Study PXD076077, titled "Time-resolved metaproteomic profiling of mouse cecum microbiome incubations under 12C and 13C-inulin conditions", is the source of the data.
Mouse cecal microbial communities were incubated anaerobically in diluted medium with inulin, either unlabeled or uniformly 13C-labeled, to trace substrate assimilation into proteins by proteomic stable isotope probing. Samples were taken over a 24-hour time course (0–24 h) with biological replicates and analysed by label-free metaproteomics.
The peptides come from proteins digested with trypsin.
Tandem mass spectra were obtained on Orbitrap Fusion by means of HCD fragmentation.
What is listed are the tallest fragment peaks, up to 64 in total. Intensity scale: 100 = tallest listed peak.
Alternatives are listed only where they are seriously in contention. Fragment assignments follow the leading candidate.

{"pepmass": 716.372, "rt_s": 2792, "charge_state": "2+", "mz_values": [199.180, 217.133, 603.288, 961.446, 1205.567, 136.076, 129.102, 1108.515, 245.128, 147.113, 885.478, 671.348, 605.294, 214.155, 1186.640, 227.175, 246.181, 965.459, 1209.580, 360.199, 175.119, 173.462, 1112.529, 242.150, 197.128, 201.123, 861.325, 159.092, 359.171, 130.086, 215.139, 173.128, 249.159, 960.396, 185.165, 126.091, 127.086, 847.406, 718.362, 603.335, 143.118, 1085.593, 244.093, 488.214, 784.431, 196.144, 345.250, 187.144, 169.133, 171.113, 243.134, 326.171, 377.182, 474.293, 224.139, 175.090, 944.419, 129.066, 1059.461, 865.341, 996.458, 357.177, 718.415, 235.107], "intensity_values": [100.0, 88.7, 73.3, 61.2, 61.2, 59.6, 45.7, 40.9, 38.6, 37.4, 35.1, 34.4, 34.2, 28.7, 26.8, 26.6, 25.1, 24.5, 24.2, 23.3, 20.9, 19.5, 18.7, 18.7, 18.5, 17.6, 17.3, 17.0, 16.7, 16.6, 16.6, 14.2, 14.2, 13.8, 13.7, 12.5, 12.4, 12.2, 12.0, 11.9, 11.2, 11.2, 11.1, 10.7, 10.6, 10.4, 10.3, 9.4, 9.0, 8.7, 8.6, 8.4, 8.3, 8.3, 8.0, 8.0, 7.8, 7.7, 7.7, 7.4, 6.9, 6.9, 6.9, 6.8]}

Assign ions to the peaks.
129.102 → y1-H2O
130.086 → y1-NH3
147.113 → y1
199.180 → a2
227.175 → b2
246.181 → y2
345.250 → y3
359.171 → PFN internal
474.293 → y4
488.214 → PFNE internal
603.288 → y10++
603.335 → y5
718.362 → y6
847.406 → y7
944.419 → y8-NH3
961.446 → y8
1108.515 → y9
1205.567 → y10

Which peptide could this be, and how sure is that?
IIPFNEDEEVVK (near certain, 99%)

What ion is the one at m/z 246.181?
The peak at m/z 246.181 comes from y2, that is, the last 2 residues (VK), charge 1+.